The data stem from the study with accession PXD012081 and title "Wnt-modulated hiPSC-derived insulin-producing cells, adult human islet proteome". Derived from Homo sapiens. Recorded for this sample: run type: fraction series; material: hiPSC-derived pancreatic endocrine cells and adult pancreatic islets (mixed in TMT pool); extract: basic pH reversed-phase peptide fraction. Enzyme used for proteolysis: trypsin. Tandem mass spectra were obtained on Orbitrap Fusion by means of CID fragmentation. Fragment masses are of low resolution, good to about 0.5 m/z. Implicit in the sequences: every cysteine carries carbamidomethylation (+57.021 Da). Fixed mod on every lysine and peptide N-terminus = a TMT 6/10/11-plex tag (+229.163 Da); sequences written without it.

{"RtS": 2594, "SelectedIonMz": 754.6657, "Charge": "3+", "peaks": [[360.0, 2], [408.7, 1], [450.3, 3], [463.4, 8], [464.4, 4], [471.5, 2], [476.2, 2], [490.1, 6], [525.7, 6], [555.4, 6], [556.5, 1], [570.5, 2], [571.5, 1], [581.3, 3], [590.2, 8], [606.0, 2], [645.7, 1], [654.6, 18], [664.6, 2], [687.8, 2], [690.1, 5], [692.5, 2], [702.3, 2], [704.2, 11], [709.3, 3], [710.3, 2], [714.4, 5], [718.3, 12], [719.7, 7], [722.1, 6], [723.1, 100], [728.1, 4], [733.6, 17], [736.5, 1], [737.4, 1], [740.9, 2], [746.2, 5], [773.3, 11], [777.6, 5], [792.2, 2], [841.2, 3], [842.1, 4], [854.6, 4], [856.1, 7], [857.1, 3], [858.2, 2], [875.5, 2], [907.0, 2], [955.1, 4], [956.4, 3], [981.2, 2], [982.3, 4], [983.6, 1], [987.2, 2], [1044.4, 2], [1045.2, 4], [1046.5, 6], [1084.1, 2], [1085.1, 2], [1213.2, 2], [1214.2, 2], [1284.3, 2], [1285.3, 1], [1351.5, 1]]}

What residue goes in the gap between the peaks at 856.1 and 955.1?
gap=99.0; residue=valine (V); residue mass=99.1

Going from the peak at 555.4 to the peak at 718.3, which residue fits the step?
Observed 162.9, residue mass 163.1, matched to tyrosine (Y).

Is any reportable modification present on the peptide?
Modified: yes (oxidation on M11).

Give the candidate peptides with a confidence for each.
TSHYPYAEEVM[+15.9949]QMCDR (confident)

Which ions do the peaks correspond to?
555.4  b3
556.5  b3 M+1
590.2  b8++
654.6  b9++
704.2  b10++
709.3  y5
710.3  y5 M+1
718.3  b4
856.1  y6
857.1  y6 M+1
907.0  b13++
955.1  y7
1044.4  b15++

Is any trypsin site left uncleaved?
No missed cleavages.

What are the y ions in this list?
y5, y6 and y7.

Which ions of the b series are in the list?
b3, b4, b8, b9, b10, b13 and b15.

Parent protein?
Beta-glucuronidase (GUSB, P08236), residues 383 to 398.